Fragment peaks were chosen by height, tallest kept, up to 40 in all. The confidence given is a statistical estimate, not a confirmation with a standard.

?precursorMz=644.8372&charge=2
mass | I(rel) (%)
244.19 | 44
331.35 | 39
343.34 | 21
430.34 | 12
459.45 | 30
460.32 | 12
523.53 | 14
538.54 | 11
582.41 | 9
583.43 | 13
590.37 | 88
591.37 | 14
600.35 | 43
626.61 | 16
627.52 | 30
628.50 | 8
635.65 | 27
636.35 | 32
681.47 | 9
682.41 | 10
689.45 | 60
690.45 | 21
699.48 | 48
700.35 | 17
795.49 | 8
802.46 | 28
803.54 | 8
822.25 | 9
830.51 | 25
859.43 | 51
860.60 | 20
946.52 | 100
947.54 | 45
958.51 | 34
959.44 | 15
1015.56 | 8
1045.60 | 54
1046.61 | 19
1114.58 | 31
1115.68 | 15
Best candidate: DQVSGLVMQGVR
Estimated probability: 99%
Modifications: none
Molecular formula: C53H93N17O18S
Explained intensity: 86%
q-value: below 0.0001
Neutral mass: 1287.660 Da
Labelled peaks: 244.19: b2 | 331.35: y3 | 343.34: b3 | 430.34: b4 or y8++ | 459.45: y4 | 460.32: y4 M+1 | 523.53: y10++ | 582.41: b6-H2O | 590.37: y5 | 591.37: y5 M+1 | 600.35: b6 | 681.47: b7-H2O | 682.41: b7-NH3 | 689.45: y6 | 690.45: y6 M+1 | 699.48: b7 | 700.35: b7 M+1 | 802.46: y7 | 803.54: y7 M+1 | 830.51: b8 | 859.43: y8 | 860.60: y8 M+1 | 946.52: y9 | 947.54: y9 M+1 | 958.51: b9 | 959.44: b9 M+1 | 1015.56: b10 | 1045.60: y10 | 1046.61: y10 M+1 | 1114.58: b11 | 1115.68: b11 M+1

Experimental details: Species in the dataset: Bathymodiolus thermophilus and Bathymodiolus azoricus. Digested with trypsin. Expect fragment mass errors of up to 0.5 m/z.